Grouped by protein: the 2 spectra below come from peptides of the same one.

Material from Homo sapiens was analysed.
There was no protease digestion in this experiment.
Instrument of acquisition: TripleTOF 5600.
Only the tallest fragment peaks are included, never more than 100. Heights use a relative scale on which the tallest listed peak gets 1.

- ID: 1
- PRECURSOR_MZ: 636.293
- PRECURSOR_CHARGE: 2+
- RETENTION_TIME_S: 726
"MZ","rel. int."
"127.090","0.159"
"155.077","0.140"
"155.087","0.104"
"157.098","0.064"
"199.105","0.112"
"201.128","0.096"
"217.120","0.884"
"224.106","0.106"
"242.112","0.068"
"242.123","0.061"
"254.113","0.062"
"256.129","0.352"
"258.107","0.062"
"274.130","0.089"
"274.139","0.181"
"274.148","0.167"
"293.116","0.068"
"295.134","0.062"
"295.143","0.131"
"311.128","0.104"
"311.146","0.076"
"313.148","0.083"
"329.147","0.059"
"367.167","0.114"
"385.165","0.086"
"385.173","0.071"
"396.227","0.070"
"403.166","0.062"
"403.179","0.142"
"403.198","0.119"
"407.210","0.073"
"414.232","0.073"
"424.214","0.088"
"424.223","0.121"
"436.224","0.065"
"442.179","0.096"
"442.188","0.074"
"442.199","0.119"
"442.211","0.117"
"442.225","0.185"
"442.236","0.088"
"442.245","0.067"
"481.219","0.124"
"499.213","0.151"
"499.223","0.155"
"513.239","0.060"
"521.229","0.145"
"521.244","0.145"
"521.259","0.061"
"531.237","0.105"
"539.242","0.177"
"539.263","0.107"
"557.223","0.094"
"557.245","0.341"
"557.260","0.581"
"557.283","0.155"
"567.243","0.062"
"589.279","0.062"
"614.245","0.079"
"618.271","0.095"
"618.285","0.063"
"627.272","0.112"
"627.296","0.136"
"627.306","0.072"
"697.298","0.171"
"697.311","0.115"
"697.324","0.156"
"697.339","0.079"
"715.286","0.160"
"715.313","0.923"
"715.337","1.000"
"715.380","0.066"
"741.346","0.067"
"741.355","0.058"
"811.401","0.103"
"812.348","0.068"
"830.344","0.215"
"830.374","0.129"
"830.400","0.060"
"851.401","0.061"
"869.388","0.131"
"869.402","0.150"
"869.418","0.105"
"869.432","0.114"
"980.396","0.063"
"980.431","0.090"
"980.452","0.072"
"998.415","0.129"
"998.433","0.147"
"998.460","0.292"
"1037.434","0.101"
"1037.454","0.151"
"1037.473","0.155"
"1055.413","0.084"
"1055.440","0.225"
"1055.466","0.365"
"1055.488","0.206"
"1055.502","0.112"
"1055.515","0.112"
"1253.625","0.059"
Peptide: GPSSLDPSQEGPT, 99%
Peak labels:
127.09 a2
155.08 b2
199.11 y2-H2O
217.12 y2
224.11 b3-H2O
242.11 b3
256.13 y3-H2O
258.11 internal-QE
274.14 y3
295.14 internal-PSQ-H2O
311.13 b4-H2O
313.15 internal-PSQ
329.15 b4
385.17 y4-H2O
403.18 y4
414.23 a5
424.22 b5-H2O
442.19 internal-PSQE
442.23 b5
499.21 internal-PSQEG
513.24 y5-H2O
531.24 y5
539.24 b6-H2O
557.26 b6
618.27 y6
627.30 precursor-H2O++
697.31 y7-H2O
715.34 y7
741.35 b8
812.35 y8-H2O
830.34 y8
851.40 b9-H2O
869.40 b9
980.43 b10-H2O
998.43 b10
1037.45 b11-H2O
1055.47 b11

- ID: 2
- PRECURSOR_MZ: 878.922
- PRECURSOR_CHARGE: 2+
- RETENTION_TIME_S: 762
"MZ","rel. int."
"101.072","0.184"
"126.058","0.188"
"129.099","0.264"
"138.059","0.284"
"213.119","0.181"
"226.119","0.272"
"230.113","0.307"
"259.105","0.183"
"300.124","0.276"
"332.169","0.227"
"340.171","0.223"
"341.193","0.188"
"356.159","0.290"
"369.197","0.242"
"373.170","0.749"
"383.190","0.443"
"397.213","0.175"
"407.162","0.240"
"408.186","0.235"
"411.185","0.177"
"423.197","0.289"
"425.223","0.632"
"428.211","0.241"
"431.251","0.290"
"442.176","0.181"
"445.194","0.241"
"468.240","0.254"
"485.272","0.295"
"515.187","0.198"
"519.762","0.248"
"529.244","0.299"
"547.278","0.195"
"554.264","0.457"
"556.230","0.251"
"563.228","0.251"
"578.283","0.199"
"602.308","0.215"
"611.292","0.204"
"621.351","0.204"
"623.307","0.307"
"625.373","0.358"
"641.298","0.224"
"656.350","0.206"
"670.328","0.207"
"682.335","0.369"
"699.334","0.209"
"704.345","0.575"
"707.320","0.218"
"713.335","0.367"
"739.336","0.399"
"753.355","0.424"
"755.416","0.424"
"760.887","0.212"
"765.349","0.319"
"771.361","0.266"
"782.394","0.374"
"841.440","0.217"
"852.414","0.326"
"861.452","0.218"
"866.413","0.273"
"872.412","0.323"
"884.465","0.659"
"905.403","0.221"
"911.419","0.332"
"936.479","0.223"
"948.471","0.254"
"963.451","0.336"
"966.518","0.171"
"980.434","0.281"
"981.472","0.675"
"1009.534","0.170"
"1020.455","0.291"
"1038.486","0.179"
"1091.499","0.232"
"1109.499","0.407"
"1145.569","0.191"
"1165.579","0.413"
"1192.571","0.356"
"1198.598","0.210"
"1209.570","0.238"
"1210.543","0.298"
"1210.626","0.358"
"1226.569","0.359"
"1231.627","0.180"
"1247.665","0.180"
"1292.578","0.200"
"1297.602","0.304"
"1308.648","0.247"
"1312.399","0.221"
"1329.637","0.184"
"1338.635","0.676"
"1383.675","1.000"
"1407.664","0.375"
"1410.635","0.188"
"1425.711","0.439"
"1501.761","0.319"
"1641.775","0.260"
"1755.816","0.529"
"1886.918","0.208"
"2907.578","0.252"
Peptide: DPSKPGGNVEGATQSLAE, 99%
Peak labels:
101.07 imm Q
230.11 internal-GAT
300.12 b3
332.17 y3
411.19 b4-NH3
428.21 b4
519.76 b11++
529.24 y5-H2O
547.28 y5
554.26 internal-PGGNVE
704.35 b15-H2O++
713.34 b15++
753.36 b8
760.89 b16-H2O++
852.41 b9
905.40 y9
963.45 b10-H2O
981.47 b10
1020.46 b11-H2O
1038.49 b11
1091.50 b12-H2O
1109.50 b12
1192.57 b13-H2O
1210.54 b13
1329.64 y14
1338.64 b14
1407.66 b15-H2O
1425.71 b15
1641.78 y17

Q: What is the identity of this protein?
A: Sequestosome-1 (SQSTM1, Q13501).

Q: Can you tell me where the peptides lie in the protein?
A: DPSKPGGNVEGATQSLAE (292-309), GPSSLDPSQEGPT (363-375).

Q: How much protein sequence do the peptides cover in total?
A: 31 out of 440 residues (7%).